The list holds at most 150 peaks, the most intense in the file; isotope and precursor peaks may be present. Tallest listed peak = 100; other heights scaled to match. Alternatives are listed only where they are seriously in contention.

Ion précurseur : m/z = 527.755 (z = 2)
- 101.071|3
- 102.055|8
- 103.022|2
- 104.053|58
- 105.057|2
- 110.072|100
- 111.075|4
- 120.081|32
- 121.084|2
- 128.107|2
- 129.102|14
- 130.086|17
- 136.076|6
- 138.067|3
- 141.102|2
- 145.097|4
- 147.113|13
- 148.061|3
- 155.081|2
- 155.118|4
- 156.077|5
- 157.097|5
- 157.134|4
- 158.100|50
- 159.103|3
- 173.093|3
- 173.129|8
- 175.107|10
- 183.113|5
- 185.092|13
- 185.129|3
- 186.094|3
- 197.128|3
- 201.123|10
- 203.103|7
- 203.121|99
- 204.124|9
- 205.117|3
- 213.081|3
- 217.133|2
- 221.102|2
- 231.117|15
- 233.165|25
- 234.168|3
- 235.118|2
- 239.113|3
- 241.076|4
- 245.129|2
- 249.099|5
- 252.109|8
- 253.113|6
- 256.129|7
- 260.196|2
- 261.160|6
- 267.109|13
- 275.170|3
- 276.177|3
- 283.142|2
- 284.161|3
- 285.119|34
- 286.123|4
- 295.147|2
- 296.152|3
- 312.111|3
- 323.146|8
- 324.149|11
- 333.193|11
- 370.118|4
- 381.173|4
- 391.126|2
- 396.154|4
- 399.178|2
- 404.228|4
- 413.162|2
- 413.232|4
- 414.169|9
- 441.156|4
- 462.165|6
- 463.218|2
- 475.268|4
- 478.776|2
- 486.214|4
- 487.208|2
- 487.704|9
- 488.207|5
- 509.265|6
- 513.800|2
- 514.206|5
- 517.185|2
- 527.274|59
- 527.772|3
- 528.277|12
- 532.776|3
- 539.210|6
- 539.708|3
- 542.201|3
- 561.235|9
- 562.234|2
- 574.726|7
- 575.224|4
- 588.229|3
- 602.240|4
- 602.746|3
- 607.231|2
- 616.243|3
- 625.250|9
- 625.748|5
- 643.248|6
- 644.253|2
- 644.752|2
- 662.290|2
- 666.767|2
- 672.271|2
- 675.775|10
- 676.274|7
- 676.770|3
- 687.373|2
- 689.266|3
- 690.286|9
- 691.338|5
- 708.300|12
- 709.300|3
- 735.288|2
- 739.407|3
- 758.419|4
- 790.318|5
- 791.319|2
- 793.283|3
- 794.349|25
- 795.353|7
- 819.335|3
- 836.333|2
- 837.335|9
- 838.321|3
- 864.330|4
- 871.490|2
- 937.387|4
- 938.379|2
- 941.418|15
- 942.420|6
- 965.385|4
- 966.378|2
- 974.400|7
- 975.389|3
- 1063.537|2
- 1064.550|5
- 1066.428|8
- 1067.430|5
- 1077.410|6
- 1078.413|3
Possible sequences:
  IFCSEAAWK [99%]
Monoisotopic mass: 1053.4954 Da; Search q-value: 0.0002; Protein match: Very long-chain specific acyl-CoA dehydrogenase, mitochondrial (Acadvl, P50544); Location: 421-429
Fragment annotation: 147.113 y1, 333.193 y2, 404.228 y3, 475.268 y4, 691.338 y6, 794.349 y7, 941.418 y8, 261.160 b2, 129.102 y1-H2O, 130.086 y1-NH3, 233.165 a2, 102.055 immonium E, 120.081 immonium F, 121.084 immonium F 13C, 234.168 a2 13C, 795.353 y7 13C, 942.420 y8 13C

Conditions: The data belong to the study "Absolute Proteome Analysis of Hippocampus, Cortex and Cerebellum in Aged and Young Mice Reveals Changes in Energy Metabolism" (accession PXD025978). Sample organism: Mus musculus. Experimental condition: strain: C57BL/10J; extract: SDS lysate, MED FASP LysC and trypsin digest. Digested with trypsin. These are HCD spectra acquired on Q Exactive HF.